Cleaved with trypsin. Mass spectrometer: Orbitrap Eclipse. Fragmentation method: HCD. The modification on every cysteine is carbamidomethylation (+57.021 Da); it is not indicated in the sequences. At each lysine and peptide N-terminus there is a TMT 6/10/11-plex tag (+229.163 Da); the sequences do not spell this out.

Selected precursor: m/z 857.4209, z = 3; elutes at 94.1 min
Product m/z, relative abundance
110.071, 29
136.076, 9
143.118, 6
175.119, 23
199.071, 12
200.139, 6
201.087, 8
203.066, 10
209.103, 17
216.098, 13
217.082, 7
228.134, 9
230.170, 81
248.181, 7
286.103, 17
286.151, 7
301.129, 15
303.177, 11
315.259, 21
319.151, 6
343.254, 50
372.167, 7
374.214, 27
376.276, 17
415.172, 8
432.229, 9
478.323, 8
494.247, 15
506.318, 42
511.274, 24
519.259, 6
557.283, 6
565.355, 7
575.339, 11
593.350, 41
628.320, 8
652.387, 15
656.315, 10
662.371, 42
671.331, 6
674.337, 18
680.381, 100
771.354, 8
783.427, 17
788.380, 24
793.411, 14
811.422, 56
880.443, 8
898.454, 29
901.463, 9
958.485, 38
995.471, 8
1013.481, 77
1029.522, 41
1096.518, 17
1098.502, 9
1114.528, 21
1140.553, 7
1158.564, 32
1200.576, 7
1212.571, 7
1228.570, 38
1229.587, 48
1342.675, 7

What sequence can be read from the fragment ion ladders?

The precursor appears at m/z 857.4209 with charge 3+; its neutral mass is 2569.241 Da.

Take water plus a proton (19.018) as the start and read the y series from the C-terminus:
y1 175.119: +156.101 = R
y2 303.177: +128.058 = Q
y3 374.214: +71.037 = A
y4 511.274: +137.060 = H
y5 674.337: +163.063 = Y
y6 788.380: +114.043 = N
y7 901.463: +113.083 = L/I
y8 958.485: +57.022 = G
y9 1029.522: +71.037 = A
y10 1158.564: +129.042 = E
y12 1342.675: +184.111 = possibly A + L/I
From the last y ion up to MH+: 1227.57 = a stretch that the mass alone does not identify

b ladder as read from the N-terminus, with a proton (1.007) as the base:
b1 343.254: +342.247 = L/I with the terminal +229.16
b2 506.318: +163.064 = Y
b3 593.350: +87.032 = S
b4 680.381: +87.031 = S
b5 811.422: +131.041 = M
b6 898.454: +87.032 = S
b7 1013.481: +115.027 = D
b8 1114.528: +101.047 = T
b9 1228.570: +114.042 = N

From these steps alone: LYSSMSDTN<gap 184.111>EAGLNYHAQR. Any L could be I.

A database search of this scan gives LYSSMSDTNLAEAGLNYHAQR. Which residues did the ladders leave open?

184.111 = LA (calculated 184.121)
Whole peptide: calculated 2569.243 Da, measured 2569.241.

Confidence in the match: confident
Interpreted peaks:
y1 175.12
y2 303.18
y3 374.21
y4 511.27
y5 674.34
y6 788.38
y7 901.46
y8 958.49
y9 1029.52
y10 1158.56
y12 1342.68
b1 343.25
b2 506.32
b3 593.35
b4 680.38
b5 811.42
b6 898.45
b7 1013.48
b8 1114.53
b9 1228.57
y2-17 286.15
y4-17 494.25
y6-17 771.35
y10-18 1140.55
y11-17 1212.57
b3-18 575.34
b4-18 662.37
b5-18 793.41
b6-18 880.44
b7-18 995.47
b8-18 1096.52
a1 315.26
a2 478.32
a3 565.36
a4 652.39
a5 783.43
a9 1200.58
int DT-18 199.07
int NL-28 200.14
int AE 201.09
int SD 203.07
int HA 209.10
int TN 216.10
int DT 217.08
int NL 228.13
int YH 301.13
int YHA 372.17
int NYH 415.17
imm(H) 110.07
imm(Y) 136.08
whole tag 230.17